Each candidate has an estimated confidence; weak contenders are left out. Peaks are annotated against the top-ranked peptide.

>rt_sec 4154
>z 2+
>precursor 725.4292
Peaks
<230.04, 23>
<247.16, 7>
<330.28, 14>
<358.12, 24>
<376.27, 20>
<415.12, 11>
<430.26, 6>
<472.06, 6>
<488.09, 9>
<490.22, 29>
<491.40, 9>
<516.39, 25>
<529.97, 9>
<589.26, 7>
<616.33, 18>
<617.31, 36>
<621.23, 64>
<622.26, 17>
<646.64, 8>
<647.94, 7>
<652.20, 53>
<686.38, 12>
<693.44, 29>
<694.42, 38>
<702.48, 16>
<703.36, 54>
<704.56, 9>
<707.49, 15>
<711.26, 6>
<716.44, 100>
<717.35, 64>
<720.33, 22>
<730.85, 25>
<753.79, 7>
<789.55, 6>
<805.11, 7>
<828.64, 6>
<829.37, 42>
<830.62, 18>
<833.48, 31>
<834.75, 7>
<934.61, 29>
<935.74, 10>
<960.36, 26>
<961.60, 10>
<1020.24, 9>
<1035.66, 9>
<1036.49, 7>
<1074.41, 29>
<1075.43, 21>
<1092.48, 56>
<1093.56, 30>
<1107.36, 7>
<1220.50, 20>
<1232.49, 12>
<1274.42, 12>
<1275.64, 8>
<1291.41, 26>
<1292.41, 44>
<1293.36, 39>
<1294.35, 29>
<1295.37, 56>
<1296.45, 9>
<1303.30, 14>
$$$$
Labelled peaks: y1 +K(+229.16) = 376.27, y2 +N = 490.22, y3 +M = 621.23, y4 +V = 720.33, y5 +L = 833.48, y6 +T = 934.61, y7 +T = 1035.66, y8 +G = 1092.48, b1 +(+229.16)-Q = 358.12, b2 +G = 415.12, b3 +T = 516.39, b4 +T = 617.31, b6 +LV = 829.37, b7 +M = 960.36, b8 +N = 1074.41, a1 = 330.28, a3 = 488.09, a4 = 589.26, precursor-H2O^2 = 716.44, y2 iso1 = 491.40, y3 iso1 = 622.26, y6 iso1 = 935.74, y7 iso1 = 1036.49, b8 iso1 = 1075.43, y8 iso1 = 1093.56
Ranking:
* (+229.16)-QGTTLVMNK(+229.16) | 0.99
PTMs: a TMT 6/10/11-plex tag on the N-terminus and a TMT 6/10/11-plex tag on K9 | Formula: C57[13C]8H114N14[15N]2O18S | Monoisotopic mass: 1448.8427 Da | Precursor mass error: +0.8 ppm | Intensity explained: 47% | Order not fixed by the main ion series: none

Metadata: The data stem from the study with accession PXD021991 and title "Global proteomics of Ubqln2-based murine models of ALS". Species listed for the study: Homo sapiens and Mus musculus. Recorded for this sample: material: hippocampus; tmt channels: Ubqln2 knockout and wild type littermates mixed; method: TMT10-plex SPS-MS3, Orbitrap Fusion; fraction: 12. Proteins were subjected to digestion with trypsin. MS2 fragmentation method: CID. Low-resolution MS/MS; allow 0.5 m/z on fragment masses.